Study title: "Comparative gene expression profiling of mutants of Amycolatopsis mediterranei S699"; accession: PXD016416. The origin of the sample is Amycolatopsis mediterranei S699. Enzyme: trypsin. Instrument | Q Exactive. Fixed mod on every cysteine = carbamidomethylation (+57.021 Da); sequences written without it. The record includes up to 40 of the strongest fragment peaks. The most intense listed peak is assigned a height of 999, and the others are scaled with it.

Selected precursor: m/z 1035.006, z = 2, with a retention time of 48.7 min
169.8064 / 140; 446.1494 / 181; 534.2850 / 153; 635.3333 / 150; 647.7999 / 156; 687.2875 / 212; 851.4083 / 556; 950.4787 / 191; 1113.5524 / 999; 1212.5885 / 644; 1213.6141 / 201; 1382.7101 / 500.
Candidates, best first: {"VASGDADAGLVYVTDTTSAAGK": 0.90}
Mods: none | Theoretical neutral mass: 2067.9960 Da | Intensity explained: 83% | Backbone bonds with an ion: 7 of 21 | Neutral mass: 2067.997 Da
Peak identities: y6 (534.29), y7 (635.33), b8 (687.29), y9 (851.41), y10 (950.48), y11 (1113.55), y12 (1212.59), y14 (1382.71)